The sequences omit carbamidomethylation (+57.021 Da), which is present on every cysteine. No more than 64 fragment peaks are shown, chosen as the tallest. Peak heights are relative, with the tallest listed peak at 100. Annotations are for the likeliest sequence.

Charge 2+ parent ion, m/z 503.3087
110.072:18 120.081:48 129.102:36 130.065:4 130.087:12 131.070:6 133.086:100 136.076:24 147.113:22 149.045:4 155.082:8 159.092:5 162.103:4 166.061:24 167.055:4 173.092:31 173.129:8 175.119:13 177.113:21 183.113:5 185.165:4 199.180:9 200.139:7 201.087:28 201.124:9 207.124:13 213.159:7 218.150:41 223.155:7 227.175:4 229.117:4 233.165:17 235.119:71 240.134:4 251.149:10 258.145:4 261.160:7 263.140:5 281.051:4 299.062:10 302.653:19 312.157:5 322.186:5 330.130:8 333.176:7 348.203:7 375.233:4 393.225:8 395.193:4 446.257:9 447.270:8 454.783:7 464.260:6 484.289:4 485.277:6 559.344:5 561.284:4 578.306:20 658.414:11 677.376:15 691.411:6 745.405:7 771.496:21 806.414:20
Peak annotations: y1 at 147.113 | y2 at 218.150 | y3 at 333.176 | y4 at 446.257 | y5 at 559.344 | y6 at 658.414 | y7 at 771.496 | y8++ at 454.783 | b2 at 235.119 | b3 at 348.203 | b4 at 447.270 | y1-H2O at 129.102 | y1-NH3 at 130.087 | y2-H2O at 200.139 | y2-NH3 at 201.124 | a2 at 207.124 | immonium H at 110.072
Sequences that fit:
#1 PHLVILDAK - 99%
Elemental formula: C47H80N12O12
Precursor mass error: +1.0 ppm
Explained intensity: 35%
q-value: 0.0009
Residues the ladder does not order: none

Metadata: Derived from Brachypodium distachyon. Conditions of this sample: material: leaf; health: healthy; extract: co-immunoprecipitation eluate, in-gel trypsin digest. Protein digestion was performed with trypsin. Spectra were recorded on Q Exactive HF using HCD fragmentation.